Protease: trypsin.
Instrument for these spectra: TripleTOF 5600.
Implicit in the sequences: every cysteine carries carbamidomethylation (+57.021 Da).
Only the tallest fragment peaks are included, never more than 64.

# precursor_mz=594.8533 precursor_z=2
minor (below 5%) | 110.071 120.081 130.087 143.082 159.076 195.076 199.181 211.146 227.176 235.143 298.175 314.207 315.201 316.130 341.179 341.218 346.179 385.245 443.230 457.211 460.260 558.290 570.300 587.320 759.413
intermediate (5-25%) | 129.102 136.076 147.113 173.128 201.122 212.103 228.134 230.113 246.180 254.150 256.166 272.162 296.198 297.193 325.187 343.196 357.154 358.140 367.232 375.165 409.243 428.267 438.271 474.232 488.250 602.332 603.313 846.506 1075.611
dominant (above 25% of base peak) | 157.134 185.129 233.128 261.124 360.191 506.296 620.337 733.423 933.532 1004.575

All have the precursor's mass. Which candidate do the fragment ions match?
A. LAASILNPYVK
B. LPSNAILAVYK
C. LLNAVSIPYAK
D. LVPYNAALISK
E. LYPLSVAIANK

A (LAASILNPYVK).

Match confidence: almost certain
Fragment assignments: 147.11 -> y1 | 246.18 -> y2 | 409.24 -> y3 | 506.30 -> y4 | 620.34 -> y5 | 733.42 -> y6 | 846.51 -> y7 | 933.53 -> y8 | 1004.58 -> y9 | 1075.61 -> y10 | 185.13 -> b2 | 256.17 -> b3 | 343.20 -> b4 | 129.10 -> y1-H2O | 130.09 -> y1-NH3 | 603.31 -> y5-NH3 | 325.19 -> b4-H2O | 438.27 -> b5-H2O | 157.13 -> a2 | 315.20 -> a4 | 143.08 -> int AA | 159.08 -> int AS | 173.13 -> int SI-CO | 199.18 -> int IL-CO | 201.12 -> int SI | 212.10 -> int NP | 227.18 -> int IL | 228.13 -> int LN | 230.11 -> int AAS | 233.13 -> int PY-CO | 254.15 -> int ASI-H2O | 261.12 -> int PY | 272.16 -> int ASI | 296.20 -> int SIL-H2O | 314.21 -> int SIL | 341.22 -> int ILN | 360.19 -> int PYV | 375.17 -> int NPY | 385.25 -> int ASIL | 474.23 -> int NPYV | 488.25 -> int LNPY | 136.08 -> Imm-Y